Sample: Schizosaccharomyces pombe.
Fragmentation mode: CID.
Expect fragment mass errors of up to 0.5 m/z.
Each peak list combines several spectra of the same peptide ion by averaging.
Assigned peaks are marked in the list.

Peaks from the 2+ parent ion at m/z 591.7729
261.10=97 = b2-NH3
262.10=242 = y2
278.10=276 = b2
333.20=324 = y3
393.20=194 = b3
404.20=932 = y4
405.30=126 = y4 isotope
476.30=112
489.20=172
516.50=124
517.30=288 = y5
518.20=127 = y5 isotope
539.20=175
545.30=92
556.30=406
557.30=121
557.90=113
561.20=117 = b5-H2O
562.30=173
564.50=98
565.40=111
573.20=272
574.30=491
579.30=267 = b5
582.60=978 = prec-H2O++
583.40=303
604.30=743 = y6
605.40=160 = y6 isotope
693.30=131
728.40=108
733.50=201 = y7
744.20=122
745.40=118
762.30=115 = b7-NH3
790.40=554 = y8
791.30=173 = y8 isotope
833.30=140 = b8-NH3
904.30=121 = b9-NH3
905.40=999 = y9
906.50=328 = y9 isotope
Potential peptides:
1. YNDGESIAASR 99%
Modifications: none | Explained intensity: 70% | Backbone bonds with an ion: 8 of 10 | Taxon: Schizosaccharomyces pombe